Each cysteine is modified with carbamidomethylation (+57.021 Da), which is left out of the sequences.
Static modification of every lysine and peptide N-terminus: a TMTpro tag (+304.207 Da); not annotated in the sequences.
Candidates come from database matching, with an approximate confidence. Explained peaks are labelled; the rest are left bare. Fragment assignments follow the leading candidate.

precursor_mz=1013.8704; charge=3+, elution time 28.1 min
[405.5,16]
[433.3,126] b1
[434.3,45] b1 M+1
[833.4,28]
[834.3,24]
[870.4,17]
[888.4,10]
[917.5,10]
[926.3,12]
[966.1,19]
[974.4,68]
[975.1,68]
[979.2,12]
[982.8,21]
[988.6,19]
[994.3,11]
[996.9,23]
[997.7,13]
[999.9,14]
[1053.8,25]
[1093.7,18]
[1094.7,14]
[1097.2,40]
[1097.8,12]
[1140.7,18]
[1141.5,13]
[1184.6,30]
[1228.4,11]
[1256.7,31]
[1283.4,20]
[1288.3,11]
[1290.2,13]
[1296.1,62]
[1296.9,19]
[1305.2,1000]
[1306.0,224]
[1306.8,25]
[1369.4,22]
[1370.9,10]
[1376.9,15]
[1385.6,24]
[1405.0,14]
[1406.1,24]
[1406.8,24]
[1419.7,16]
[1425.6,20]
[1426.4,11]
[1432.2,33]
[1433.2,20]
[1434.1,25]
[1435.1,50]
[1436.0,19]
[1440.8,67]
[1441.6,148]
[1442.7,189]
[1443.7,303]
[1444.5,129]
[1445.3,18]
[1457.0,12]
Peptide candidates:
  QPGSSSSSAPGQPSTGVARPTVSSGPVPR 60%
  QYRELM[Oxidation]DRLEQVQLTEELAAQR 5%
The fragments do not clearly separate these candidates.
Precursor neutral mass: 3038.589 Da

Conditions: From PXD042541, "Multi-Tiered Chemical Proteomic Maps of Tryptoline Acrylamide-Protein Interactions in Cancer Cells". Sample from Homo sapiens. Recorded for this sample: strain: Ramos; material: cells. The proteins had been digested by trypsin. Fragmentation = CID. The fragment scans are low resolution (about ±0.5 m/z).